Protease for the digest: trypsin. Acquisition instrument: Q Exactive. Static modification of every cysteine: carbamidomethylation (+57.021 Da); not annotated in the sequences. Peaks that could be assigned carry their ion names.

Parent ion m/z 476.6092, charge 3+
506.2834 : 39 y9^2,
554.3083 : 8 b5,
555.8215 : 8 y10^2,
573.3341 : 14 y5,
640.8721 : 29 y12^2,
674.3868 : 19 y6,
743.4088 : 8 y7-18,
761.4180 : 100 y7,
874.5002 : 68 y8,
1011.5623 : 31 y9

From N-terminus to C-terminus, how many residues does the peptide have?
Its length is 13 residues.

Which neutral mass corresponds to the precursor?
1426.806 Da [(m/z − 1.00728) × 3].

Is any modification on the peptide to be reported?
No modification to report.

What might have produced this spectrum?
FGLVHISTGDLLR 99%

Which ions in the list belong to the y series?
y5, y6, y7, y8, y9, y10 and y12.

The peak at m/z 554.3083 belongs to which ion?
The ion b5 accounts for m/z 554.3083: the first 5 residues (FGLVH), charge 1+.

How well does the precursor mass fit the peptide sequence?
Error in ppm: +8.8 (calculated m/z 476.6050).